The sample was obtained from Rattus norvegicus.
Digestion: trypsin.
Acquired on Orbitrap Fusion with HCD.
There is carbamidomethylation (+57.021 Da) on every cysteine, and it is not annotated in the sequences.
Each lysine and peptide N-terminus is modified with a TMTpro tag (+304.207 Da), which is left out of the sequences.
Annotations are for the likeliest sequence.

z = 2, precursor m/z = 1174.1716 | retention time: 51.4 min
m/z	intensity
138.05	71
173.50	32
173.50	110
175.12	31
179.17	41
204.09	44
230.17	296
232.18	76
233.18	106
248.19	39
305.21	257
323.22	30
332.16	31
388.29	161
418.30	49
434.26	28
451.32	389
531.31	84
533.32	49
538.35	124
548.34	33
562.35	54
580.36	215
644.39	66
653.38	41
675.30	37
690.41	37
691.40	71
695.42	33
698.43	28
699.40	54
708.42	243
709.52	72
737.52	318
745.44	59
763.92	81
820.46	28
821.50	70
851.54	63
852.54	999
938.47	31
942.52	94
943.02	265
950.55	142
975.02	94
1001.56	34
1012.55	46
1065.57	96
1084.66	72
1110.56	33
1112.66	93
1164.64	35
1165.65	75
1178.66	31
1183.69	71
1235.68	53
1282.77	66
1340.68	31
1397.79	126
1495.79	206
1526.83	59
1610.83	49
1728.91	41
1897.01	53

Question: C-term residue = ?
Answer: K (lysine).

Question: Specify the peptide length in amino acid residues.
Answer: Residues: 12.

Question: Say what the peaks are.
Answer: 451.32: y(1), 580.36: y(2), 708.42: y(3), 821.50: y(4), 950.55: y(5), 1065.57: y(6), 1164.64: y(7), 1235.68: y(8), 1495.79: y(10), 1610.83: y(11), 737.52: b(1), 852.54: b(2), 1112.66: b(4), 1183.69: b(5), 1282.77: b(6), 1397.79: b(7), 699.40: b(7)^2, 1526.83: b(8), 763.92: b(8)^2, 820.46: b(9)^2, 1897.01: b(11), 562.35: y(2)-H2O, 690.41: y(3)-H2O, 691.40: y(3)-NH3, 709.52: a(1), 1084.66: a(4), 1165.65: precursor-NH3^2, 332.16: PYA internal, 675.30: PYAVDE internal, 305.21: cleaved tag

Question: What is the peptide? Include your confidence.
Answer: KDPYAVDEIQEK
Estimated confidence: 99%
Next best: none close